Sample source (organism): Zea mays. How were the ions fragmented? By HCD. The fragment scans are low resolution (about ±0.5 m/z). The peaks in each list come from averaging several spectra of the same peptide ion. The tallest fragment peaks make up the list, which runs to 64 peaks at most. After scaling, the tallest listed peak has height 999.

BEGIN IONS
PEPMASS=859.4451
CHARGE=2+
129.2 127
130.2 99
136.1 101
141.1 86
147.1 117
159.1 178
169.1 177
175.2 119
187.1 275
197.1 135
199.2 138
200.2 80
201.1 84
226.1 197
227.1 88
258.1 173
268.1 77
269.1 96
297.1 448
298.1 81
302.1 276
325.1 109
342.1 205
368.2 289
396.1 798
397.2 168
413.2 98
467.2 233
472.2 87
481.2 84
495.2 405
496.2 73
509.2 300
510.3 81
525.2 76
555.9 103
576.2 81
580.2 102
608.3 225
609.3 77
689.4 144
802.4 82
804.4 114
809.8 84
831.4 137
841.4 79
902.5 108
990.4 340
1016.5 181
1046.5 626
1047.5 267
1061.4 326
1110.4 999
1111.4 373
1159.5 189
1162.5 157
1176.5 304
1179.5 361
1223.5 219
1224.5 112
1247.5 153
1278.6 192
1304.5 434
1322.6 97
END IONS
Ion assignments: 147.1 (y_1), 169.1 (a_2), 197.1 (b_2), 268.1 (b_3), 297.1 (a_4), 325.1 (b_4), 368.2 (a_5), 396.1 (b_5), 397.2 (b_5 13C), 467.2 (a_6), 495.2 (b_6), 496.2 (b_6 13C), 555.9 (y_10²⁺), 580.2 (a_7), 608.3 (b_7), 609.3 (b_7 13C), 809.8 (y_16²⁺), 1110.4 (y_10), 1111.4 (y_10 13C), 1223.5 (y_11), 1224.5 (y_11 13C), 1322.6 (y_12)
Top hit: VPAGAVIPFGSM(ox)EDALK [98%]
Modified residues: oxidation on M12 | Share of listed intensity explained: 42% | Order taken from the database: P8-L16